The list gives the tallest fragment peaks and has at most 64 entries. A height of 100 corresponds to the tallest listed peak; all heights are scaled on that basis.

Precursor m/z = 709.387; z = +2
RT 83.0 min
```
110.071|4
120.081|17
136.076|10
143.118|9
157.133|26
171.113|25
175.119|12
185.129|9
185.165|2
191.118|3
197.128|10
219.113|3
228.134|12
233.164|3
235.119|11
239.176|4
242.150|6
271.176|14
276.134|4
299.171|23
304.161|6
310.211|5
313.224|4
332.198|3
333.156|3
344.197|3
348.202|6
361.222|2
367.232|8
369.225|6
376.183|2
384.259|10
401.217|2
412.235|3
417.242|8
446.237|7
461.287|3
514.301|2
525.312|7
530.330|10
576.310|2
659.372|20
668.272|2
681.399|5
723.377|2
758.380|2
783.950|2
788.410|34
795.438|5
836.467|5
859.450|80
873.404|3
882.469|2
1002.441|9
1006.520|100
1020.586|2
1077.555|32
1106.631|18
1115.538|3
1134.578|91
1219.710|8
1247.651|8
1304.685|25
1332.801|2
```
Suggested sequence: IGLGAFAEELIER (secure, 99%)
Chemical formula: C64H104N16O20
Theoretical neutral mass: 1416.7613 Da
Intensity explained: 69%
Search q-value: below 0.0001
Taxon: Sordaria macrospora
Measured neutral mass: 1416.759 Da
Identified fragments: 1006.520 = y8 | 1134.578 = y10 | 859.450 = y7 | 788.410 = y6 | 1077.555 = y9 | 1304.685 = y12 | 171.113 = b2 | 299.171 = int GLGA | 659.372 = y5 | 120.081 = immonium F | 228.134 = int GLG | 175.119 = y1 | 530.330 = y4 | 143.118 = a2 | 1247.651 = y11 | 417.242 = y3 | 304.161 = y2 | 242.150 = int LGA | 276.134 = int GAF | 219.113 = int AF | 191.118 = int AF-CO
Another precursor seems to contribute: AIFLDPHLLPTLNGVLGHAK [z=3] - 185.129 = b2 | 332.198 = b3 | 525.312 = y5 | 681.399 = y7 | 1020.586 = b9 | 1106.631 = y11 | 1219.710 = y12 | 1332.801 = y13

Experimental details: Origin (species): Sordaria macrospora. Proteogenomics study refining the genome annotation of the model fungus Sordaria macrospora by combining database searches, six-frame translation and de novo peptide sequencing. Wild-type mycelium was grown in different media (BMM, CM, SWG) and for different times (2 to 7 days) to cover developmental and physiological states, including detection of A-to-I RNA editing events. Conditions of this sample: strain: R19027 (wild type); genotype: wild type; genome: PRJNA391581; material: mycelium; time: 7 days; medium: BMM liquid medium; method: trypsin digestion, pH 8. Digest: trypsin.